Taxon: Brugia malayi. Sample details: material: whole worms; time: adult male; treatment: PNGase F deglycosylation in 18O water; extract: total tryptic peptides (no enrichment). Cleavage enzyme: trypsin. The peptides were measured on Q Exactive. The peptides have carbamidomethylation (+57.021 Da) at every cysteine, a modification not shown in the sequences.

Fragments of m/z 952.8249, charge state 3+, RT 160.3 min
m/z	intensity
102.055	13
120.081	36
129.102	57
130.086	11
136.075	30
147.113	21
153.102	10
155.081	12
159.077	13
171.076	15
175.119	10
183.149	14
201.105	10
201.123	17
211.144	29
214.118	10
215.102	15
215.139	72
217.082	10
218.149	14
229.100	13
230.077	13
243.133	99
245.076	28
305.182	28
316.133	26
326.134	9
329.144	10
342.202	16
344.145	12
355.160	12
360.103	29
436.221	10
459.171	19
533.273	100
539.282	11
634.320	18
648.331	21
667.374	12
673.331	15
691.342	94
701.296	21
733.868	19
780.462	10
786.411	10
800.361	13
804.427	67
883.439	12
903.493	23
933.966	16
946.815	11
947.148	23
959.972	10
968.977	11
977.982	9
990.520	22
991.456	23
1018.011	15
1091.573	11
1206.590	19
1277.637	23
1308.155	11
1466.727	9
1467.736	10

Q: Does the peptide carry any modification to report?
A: No modification to report.

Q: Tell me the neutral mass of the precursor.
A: Applying (m/z − 1.00728) × 3 yields 2855.453 Da.

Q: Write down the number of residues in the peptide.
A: Residues: 27.

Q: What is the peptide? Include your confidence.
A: IEVDEDVKPLVNDLADTSVLGTPMSAK, probability 0.99

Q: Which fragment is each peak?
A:
imm. E 102.055
y1-H2O 129.102
y1-NH3 130.086
y1 147.113
GT internal 159.077
PL-CO internal 183.149
PM-CO internal 201.105
y2-NH3 201.123
PL internal 211.144
VN internal 214.118
VD internal 215.102
a2 215.139
DT internal 217.082
y2 218.149
PM internal 229.100
ND internal 230.077
b2 243.133
DE internal 245.076
y3 305.182
PMS internal 316.133
EVD-H2O internal 326.134
VND internal 329.144
b3 342.202
EVD internal 344.145
DED internal 360.103
y4 436.221
VDED internal 459.171
y5 533.273
PLVND internal 539.282
y6 634.320
y7-H2O 673.331
y7 691.342
b6 701.296
b13^2 733.868
y8-H2O 786.411
b7 800.361
y8 804.427
b16^2 883.439
y9 903.493
b17^2 933.966
prec-H2O^3 946.815
prec-NH3^3 947.148
b18-NH3^2 968.977
y10 990.520
b19-H2O^2 1018.011
y11 1091.573
y12 1206.590
y13 1277.637
b13 1466.727
b13 13C 1467.736

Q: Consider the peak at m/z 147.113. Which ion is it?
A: m/z 147.113 is y1: the last residue (K), charge 1+.

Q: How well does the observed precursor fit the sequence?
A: The theoretical m/z is 952.8231, which gives an error of +1.9 ppm.

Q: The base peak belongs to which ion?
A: Ion y5 is the peak at m/z 533.273: the last 5 residues (PMSAK), charge 1+.